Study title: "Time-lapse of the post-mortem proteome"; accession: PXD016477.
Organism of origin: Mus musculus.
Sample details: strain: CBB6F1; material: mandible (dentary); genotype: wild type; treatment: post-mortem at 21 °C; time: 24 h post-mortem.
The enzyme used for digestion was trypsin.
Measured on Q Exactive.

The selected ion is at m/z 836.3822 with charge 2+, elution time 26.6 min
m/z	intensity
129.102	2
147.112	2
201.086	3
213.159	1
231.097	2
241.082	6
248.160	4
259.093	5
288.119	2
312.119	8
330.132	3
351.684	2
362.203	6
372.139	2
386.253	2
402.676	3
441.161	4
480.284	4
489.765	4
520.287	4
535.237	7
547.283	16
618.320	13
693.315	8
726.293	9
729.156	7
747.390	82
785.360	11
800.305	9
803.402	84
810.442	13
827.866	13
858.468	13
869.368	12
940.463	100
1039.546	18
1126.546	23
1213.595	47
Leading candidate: EEAESSVHGQAGQNTK, 0.99
Calculated mass: 1670.7496 Da | Precursor error: +0.1 ppm | Backbone bonds with an ion: 12 of 15 | Termini: one end was not made by the enzyme | Stretches of unproven order: G9-Q10, G12-Q13
Fragment ions: y1 +K at 147.112, y2 +T at 248.160, y3 +N at 362.203, y5 +GQ at 547.283, y6 +A at 618.320, y8 +GQ at 803.402, y9 +H at 940.463, y10 +V at 1039.546, y11 +S at 1126.546, y12 +S at 1213.595, b2 +EE at 259.093, b3 +A at 330.132, b8 at 869.368, y1-H2O at 129.102, b2-H2O at 241.082, b3-H2O at 312.119, b4-H2O at 441.161, a2 at 231.097, precursor-NH3++ at 827.866, int EA at 201.086, int AES at 288.119